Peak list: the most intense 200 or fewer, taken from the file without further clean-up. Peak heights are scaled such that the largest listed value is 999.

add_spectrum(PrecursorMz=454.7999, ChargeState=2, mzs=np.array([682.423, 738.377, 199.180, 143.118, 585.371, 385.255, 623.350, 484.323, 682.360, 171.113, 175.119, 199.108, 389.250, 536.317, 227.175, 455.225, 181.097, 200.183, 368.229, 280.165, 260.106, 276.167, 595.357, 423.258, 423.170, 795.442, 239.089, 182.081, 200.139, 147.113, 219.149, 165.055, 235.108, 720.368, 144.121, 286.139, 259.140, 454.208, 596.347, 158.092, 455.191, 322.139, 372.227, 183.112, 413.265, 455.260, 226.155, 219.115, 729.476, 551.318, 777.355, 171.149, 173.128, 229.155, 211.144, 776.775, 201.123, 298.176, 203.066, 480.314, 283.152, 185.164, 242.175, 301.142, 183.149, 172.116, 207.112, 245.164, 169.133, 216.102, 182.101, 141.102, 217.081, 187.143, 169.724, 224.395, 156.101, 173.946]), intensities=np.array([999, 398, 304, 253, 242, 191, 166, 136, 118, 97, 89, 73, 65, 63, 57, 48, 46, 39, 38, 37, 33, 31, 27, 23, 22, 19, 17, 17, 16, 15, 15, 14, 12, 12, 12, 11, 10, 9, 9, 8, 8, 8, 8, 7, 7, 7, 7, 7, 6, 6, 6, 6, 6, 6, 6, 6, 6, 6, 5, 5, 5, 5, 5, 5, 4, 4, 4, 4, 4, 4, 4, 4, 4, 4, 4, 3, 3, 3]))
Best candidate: LIPTVPLR
P(correct): 0.90
PTMs: none; Chemical formula: C43H77N11O10; Calculated monoisotopic mass: 907.5855 Da; Matched intensity: 62%; Bond coverage: 5 of 7; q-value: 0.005; Protein: RNA N(6)-adenosine-methyltransferase METTL16 (Mettl16, Q9CQG2); Protein's organism: Mus musculus; Observed mass: 907.585 Da
Assignments: 175.119 y1, 385.255 y3, 484.323 y4, 585.371 y5, 682.423 y6, 227.175 b2, 158.092 y1-NH3, 368.229 y3-NH3, 389.250 y7-H2O++, 199.180 a2, 171.113 internal PT-CO, 173.128 internal TV-CO, 181.097 internal PT-H2O, 183.112 internal TV-H2O, 183.149 internal IP-CO, 199.108 internal PT, 201.123 internal TV, 211.144 internal IP, 280.165 internal PTV-H2O, 298.176 internal PTV, 172.116 internal PT-CO iso1, 182.101 internal PT-H2O iso1, 200.183 a2 iso1

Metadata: The biological source of the sample is Mus musculus. Experimental condition: material: RNA pull-down eluate from differentiated neuronal cell lysate; extract: desthiobiotinylated RNA affinity purification. Cleaved with trypsin. The mass spectrometer used for acquisition was Q Exactive HF. Where isotope peaks gave a fragment's charge, it was converted to its singly charged m/z.